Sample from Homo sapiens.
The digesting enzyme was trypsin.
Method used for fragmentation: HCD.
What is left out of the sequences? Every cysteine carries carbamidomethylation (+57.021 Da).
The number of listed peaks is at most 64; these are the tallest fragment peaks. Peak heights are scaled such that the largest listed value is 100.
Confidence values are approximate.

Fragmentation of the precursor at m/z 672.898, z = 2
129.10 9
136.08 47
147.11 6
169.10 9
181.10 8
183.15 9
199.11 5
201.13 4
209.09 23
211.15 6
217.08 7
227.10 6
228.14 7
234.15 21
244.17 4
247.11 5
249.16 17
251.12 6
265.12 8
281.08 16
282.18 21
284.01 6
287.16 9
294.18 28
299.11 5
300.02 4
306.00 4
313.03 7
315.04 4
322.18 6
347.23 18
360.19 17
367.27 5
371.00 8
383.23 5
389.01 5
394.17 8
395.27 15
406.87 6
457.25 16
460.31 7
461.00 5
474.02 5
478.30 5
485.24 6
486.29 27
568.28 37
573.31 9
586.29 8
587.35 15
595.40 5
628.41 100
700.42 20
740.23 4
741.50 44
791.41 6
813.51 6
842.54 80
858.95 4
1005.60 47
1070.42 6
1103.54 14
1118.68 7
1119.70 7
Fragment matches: 147.11 y1 +K, 234.15 y2 +S, 347.23 y3 +I, 460.31 y4 +I, 628.41 y6 +PA, 741.50 y7 +L, 842.54 y8 +T, 1005.60 y9 +Y, 1118.68 y10 +I, 227.10 b2 +EP, 129.10 y1-H2O, 209.09 b2-H2O, 322.18 b3-H2O, 485.24 b4-H2O, 586.29 b5-H2O, 199.11 a2, 169.10 int(PA), 183.15 int(PI-CO), 201.13 int(IS), 211.15 int(PI), 247.11 int(YT-H2O), 265.12 int(YT), 282.18 int(LPA), 383.23 int(TLPA), 395.27 int(LPAI), 136.08 imm(Y)
Candidate: EPIYTLPAIISK
How sure: 99%
Competing matches: nothing close
Modifications: none
Formula: C64H105N13O18
Matched intensity: 58%
Protein match: Rho GTPase-activating protein 42 (ARHGAP42, A6NI28)
Protein positions: 373-384
Neutral mass: 1343.781 Da
Order taken from the database: E1-P2, P7-A8